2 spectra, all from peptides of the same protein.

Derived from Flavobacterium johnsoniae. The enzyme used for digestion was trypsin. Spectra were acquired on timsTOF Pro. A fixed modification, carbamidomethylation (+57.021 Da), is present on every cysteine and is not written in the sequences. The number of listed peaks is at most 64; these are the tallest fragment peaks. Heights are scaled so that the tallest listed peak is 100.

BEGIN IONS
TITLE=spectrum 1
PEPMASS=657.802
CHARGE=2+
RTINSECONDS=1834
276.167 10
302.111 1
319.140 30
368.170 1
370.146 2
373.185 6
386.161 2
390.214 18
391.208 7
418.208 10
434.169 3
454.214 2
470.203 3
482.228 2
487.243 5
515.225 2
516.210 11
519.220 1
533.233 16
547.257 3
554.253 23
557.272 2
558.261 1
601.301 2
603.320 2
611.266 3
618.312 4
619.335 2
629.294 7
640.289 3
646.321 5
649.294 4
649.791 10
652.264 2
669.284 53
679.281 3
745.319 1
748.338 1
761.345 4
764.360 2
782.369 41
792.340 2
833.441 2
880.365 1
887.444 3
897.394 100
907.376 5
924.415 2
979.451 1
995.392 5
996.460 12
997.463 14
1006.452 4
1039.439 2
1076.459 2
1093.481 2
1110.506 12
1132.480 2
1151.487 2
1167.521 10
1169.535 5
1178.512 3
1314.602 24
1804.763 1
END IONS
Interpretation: FGNVDIDYDTR, very high, 99%
Peak assignments:
- y(2), 276.167
- y(4), 554.253
- y(5), 669.284
- y(6), 782.369
- y(7), 897.394
- y(8), 996.460
- y(9), 1110.506
- y(10), 1167.521
- b(3), 319.140
- b(4), 418.208
- b(5), 533.233
- b(6), 646.321
- b(7), 761.345
- b(8), 924.415
- b(9), 1039.439
- y(3)-H2O, 373.185
- y(5)-NH3, 652.264
- y(6)-H2O, 764.360
- y(7)-NH3, 880.365
- y(9)-NH3, 1093.481
- b(3)-NH3, 302.111
- b(5)-H2O, 515.225
- b(5)-NH3, 516.210
- b(6)-NH3, 629.294
- b(8)-NH3, 907.376
- a(4), 390.214
- precursor-NH3^2+, 649.294
- precursor, 1314.602
- y(8) iso1, 997.463

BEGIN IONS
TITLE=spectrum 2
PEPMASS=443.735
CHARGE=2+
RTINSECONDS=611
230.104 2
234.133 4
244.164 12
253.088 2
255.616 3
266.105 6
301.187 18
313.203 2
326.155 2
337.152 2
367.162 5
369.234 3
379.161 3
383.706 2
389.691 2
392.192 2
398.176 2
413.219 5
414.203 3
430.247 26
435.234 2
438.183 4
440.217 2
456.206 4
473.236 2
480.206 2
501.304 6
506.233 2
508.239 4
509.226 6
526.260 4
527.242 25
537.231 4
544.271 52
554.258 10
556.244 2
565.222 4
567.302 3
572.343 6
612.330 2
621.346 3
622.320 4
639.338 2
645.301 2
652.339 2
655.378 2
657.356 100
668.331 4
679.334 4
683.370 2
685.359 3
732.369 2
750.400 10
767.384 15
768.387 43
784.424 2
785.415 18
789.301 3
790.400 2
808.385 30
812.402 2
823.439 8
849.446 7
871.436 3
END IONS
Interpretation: TQINEGPK, very high, 99%
Peak assignments:
- y(2), 244.164
- y(3), 301.187
- y(5), 544.271
- y(6), 657.356
- y(7), 785.415
- y(5)-H2O, 526.260
- y(5)-NH3, 527.242
- y(7)-NH3, 768.387
- b(4)-NH3, 440.217

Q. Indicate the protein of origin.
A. DUF3078 domain-containing protein (SAMN05444388_101411, A0A1M5GH43).

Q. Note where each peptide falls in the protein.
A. FGNVDIDYDTR (262-272), TQINEGPK (310-317).

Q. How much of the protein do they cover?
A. Covered: 19 of 333 residues = 6%.